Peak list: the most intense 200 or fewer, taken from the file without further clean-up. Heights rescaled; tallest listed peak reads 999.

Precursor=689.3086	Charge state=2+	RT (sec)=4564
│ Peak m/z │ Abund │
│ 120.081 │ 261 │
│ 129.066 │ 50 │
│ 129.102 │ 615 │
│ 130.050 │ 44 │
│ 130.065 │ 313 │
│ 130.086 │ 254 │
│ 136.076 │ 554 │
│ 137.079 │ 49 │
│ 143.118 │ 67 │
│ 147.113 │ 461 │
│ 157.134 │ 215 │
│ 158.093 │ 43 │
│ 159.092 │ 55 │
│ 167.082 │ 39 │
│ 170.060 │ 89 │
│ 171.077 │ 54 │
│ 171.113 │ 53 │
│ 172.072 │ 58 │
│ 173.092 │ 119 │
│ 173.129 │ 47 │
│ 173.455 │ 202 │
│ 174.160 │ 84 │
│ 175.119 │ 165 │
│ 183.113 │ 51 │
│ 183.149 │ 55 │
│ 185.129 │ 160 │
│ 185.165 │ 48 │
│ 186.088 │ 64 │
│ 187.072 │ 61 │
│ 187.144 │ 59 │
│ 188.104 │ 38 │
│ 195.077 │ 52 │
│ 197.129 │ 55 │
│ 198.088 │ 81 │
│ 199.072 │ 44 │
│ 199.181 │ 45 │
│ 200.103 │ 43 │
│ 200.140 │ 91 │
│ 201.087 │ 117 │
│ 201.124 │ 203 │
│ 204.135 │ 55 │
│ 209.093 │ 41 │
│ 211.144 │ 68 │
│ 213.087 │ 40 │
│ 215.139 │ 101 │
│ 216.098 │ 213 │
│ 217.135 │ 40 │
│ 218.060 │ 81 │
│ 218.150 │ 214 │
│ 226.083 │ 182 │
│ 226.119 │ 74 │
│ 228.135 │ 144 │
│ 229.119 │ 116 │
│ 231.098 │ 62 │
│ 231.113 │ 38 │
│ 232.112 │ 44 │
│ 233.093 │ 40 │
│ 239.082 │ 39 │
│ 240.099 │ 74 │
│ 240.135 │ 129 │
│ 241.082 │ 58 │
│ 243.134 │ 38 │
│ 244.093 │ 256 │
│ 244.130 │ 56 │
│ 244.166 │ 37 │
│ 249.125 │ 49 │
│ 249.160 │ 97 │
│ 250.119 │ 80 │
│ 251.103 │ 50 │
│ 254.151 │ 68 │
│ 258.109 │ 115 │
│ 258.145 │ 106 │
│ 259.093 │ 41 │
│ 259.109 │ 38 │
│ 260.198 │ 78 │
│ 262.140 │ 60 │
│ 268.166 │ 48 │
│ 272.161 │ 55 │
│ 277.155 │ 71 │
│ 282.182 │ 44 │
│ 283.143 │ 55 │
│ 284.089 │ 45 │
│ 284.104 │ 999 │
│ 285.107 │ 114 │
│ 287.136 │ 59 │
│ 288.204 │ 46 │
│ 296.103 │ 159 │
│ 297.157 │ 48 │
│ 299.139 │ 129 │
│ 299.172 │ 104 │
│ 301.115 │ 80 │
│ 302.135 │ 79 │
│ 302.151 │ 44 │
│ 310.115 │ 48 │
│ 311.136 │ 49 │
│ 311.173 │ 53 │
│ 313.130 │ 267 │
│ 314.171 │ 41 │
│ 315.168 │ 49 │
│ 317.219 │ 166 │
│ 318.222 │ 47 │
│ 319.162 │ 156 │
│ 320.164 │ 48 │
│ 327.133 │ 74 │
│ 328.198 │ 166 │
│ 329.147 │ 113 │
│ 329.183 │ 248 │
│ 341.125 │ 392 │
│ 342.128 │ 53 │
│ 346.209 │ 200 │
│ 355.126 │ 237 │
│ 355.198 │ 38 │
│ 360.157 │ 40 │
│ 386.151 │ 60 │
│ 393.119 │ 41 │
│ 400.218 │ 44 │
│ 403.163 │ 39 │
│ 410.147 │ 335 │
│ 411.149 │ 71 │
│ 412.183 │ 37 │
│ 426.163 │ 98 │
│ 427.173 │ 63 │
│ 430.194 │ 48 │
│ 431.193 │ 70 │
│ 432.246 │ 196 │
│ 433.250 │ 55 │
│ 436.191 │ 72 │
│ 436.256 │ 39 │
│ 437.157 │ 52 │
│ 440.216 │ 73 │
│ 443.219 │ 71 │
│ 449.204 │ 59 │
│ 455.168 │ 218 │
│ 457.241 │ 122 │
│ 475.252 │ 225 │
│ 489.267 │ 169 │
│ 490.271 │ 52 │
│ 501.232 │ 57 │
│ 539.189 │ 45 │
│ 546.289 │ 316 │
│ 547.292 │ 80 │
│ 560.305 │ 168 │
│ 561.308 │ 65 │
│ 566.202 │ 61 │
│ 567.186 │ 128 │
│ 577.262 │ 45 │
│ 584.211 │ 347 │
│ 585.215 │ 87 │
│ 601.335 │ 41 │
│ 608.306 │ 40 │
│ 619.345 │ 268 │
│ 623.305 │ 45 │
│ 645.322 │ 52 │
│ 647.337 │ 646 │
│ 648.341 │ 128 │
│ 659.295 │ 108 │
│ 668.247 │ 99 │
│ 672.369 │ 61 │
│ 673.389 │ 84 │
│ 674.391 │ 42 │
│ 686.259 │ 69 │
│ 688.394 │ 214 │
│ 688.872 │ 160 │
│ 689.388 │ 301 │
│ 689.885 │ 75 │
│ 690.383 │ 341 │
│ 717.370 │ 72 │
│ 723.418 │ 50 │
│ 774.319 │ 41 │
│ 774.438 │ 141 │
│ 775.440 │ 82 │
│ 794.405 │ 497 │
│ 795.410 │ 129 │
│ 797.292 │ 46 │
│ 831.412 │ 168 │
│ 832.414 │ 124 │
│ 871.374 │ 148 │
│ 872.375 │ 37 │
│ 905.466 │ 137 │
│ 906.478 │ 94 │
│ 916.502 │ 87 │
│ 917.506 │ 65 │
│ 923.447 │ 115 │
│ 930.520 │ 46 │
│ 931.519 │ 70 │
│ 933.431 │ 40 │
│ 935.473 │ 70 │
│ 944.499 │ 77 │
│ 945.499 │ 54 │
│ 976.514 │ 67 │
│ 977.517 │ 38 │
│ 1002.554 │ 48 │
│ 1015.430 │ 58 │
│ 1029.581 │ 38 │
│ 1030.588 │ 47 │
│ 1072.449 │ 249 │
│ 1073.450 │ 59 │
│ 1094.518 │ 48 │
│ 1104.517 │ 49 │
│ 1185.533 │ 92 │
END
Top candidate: WNGN[Ammonia-loss]EFTAEQAK
Confidence: 0.60
Close rivals: WN[Ammonia-loss]GNEFTAEQAK 0.15
The peaks do not settle the modification site.
Measured neutral mass: 1376.603 Da
Interpreted peaks for the first candidate: imm(F) (120.081), y1-H2O (129.102), y1-NH3 (130.086), y1 (147.113), imm(W) (159.092), y2-H2O (200.140), y2-NH3 (201.124), y2 (218.150), int. GN[Ammonia-loss]E (284.089), b2-NH3 (284.104), b2-NH3 13C (285.107), int. TAE (302.135), int. AEQ-H2O (311.136), y6-H2O++ (315.168), y3-H2O (328.198), int. AEQ (329.147), y3-NH3 (329.183), b3-NH3 (341.125), b3-NH3 13C (342.128), y3 (346.209), a4 (427.173), int. TAEQ (430.194), b4-H2O (437.157), int. EFTA (449.204), b4 (455.168), y4-H2O (457.241), y4 (475.252), y5 (546.289), y5 13C (547.292), b5-H2O (566.202), b5-NH3 (567.186), b5 (584.211), b5 13C (585.215), y6 (647.337), y6 13C (648.341), y7 (794.405), y7 13C (795.410), y8 (923.447)

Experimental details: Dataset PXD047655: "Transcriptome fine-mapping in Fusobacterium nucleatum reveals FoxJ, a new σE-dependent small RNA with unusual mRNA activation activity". The material is from Fusobacterium nucleatum subsp. nucleatum ATCC 23726. The sample: strain: ATCC 23726; material: cells; genome: NZ_CP028109.1. The peptides come from proteins digested with trypsin. MS instrument: Orbitrap Fusion | fragmentation: HCD.